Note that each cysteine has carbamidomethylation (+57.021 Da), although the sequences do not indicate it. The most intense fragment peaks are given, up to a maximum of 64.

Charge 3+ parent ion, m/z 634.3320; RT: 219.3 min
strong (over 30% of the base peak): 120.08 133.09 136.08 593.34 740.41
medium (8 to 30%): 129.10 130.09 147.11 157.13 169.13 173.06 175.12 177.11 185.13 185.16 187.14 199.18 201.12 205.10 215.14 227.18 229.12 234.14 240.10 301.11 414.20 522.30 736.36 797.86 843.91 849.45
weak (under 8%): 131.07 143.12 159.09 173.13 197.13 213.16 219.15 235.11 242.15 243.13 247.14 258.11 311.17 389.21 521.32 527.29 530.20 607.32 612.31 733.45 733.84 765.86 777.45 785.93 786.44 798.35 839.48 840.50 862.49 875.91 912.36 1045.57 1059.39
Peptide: [+43.0058]-EQLLQSNPVLEAFGNAK (0.90)
Molecular formula: C83H133N23O28 | Theoretical neutral mass: 1899.9690 Da | Cleavages seen: 10 of 16 | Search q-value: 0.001
Fragment ions:
ion	m/z
F immonium	120.08
y1-H2O	129.10
y1-NH3	130.09
y1	147.11
b1	173.06
y2-NH3	201.12
b2	301.11
internal-NPV	311.17
y4	389.21
b3	414.20
b4	527.29
y6	607.32
y7	736.36
y8	849.45
y10	1045.57

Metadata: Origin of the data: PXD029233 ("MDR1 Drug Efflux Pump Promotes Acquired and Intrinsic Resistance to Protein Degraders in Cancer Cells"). Sample: Homo sapiens. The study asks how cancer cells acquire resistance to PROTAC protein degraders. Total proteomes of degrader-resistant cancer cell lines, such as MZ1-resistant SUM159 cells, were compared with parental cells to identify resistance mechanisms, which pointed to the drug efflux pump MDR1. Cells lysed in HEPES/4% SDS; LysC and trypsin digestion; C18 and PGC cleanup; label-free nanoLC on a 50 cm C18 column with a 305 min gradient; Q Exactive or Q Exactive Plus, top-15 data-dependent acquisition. Cleaved with trypsin. Fragmentation: HCD.